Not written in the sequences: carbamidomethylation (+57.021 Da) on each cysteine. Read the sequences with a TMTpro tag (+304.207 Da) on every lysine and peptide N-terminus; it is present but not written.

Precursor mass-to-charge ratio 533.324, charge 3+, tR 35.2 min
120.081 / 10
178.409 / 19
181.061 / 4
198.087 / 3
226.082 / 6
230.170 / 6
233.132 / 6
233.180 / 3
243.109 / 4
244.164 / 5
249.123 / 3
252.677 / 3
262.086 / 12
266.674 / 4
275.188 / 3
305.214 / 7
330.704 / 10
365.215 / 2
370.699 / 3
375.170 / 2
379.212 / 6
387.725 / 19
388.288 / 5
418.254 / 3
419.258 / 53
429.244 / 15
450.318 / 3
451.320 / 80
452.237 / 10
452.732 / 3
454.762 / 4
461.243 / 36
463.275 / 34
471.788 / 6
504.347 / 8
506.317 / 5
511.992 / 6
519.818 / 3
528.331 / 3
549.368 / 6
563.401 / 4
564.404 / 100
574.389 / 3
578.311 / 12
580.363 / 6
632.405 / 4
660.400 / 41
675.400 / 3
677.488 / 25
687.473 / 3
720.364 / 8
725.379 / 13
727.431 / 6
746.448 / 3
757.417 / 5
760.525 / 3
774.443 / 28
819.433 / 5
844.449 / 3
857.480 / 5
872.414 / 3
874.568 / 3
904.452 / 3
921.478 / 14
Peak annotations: 243.109 (int. QN), 262.086 (int. NM(+15.99)), 305.214 (cleaved tag), 375.170 (int. NM(+15.99)I), 419.258 (b1), 451.320 (y1), 504.347 (a2), 511.992 (precursor-CH4SO^3), 564.404 (y2), 632.405 (a3), 660.400 (b3), 677.488 (y3), 746.448 (a4), 757.417 (b4-NH3), 760.525 (y4-CH4SO), 774.443 (b4), 857.480 (b5-CH4SO), 874.568 (y5-CH4SO), 904.452 (b5-NH3), 921.478 (b5)
Proposed peptide: NIQNM(+15.99)ILK
Estimated confidence: confident, 99%
Mods: oxidation on M5
Calculated mass: 1596.9518 Da
Cleavages seen: 6 of 7
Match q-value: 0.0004
Order not shown by the fragments: I2-Q3

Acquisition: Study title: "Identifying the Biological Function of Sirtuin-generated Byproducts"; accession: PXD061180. Sampled organism(s): Homo sapiens. Cleaved with trypsin. Spectra were acquired by HCD fragmentation; the instrument was Orbitrap Fusion Lumos.